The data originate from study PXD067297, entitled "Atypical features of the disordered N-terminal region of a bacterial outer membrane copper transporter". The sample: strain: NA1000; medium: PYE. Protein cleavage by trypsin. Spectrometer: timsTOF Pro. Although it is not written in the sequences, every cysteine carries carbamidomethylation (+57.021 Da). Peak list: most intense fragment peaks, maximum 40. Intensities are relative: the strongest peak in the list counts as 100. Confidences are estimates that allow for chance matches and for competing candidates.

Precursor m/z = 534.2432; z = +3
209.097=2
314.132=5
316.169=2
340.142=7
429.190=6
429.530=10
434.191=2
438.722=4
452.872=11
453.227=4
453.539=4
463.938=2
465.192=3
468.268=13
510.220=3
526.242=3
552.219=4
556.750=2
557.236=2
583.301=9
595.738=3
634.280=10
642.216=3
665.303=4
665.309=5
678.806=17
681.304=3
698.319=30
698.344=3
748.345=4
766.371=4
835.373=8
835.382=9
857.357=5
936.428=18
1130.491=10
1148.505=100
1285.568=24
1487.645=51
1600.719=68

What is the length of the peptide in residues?
Number of residues: 14.

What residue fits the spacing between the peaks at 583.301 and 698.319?
Delta = 115.018; match: aspartate (D) (residue mass 115.027).

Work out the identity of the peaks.
468.268 -> y4, 583.301 -> y5, 698.319 -> y6, 835.382 -> y7, 936.428 -> y8, 1148.505 -> y10, 1285.568 -> y11, 678.806 -> y12^2+, 452.872 -> y12^3+, 1487.645 -> y13, 316.169 -> b3, 453.227 -> b4, 665.309 -> b6, 1130.491 -> y10-18, 634.280 -> y11-18^2+, 748.345 -> b7-18, 1600.719 -> parent, 314.132 -> internal PDT, 340.142 -> internal MAH

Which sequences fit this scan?
IMAHPDTHDDGHVR (0.99)